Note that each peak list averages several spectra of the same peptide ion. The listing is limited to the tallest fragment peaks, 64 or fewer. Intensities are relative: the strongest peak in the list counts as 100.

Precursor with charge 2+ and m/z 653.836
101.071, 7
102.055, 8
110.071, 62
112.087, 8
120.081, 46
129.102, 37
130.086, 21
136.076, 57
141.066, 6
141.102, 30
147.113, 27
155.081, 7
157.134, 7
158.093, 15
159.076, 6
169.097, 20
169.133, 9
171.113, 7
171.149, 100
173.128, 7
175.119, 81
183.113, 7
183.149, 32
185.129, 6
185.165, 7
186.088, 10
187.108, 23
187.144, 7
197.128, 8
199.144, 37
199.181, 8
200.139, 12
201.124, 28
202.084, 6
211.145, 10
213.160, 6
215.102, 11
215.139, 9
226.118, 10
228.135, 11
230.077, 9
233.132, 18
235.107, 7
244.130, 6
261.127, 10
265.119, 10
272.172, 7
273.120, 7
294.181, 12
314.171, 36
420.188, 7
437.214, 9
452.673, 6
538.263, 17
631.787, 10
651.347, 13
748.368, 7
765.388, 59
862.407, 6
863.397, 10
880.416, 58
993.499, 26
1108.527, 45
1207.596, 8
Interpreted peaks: 175.119 (y1 +R); 437.214 (y3 +FD); 538.263 (y4 +T); 651.347 (y5 +L); 765.388 (y6 +N); 880.416 (y7 +N[+0.9840]); 993.499 (y8 +L); 1108.527 (y9 +D); 1207.596 (y10 +V); 199.144 (b2 +VV); 314.171 (b3 +D); 158.093 (y1-NH3); 273.120 (y2-NH3); 420.188 (y3-NH3); 748.368 (y6-NH3); 862.407 (y7-H2O); 863.397 (y7-NH3); 171.149 (a2); 187.108 (internal VD-CO); 187.144 (internal LT-CO); 197.128 (internal LT-H2O); 200.139 (internal NL-CO); 202.084 (internal N[+0.9840]N-CO); 215.102 (internal VD); 215.139 (internal LT); 228.135 (internal NL); 230.077 (internal N[+0.9840]N); 112.087 (immonium R-NH3); 120.081 (immonium F)
Peptide call: VVDLN[+0.9840]NLTFDR
Match confidence: firm, 98%
Theoretical neutral mass: 1305.6565 Da; Cleavages seen: 9 of 10; Source protein: Tellurite methyltransferase (tehB, P25397); Location: 84-94; Species: Escherichia coli

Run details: Organism(s): Escherichia coli. Spectra were acquired by HCD fragmentation.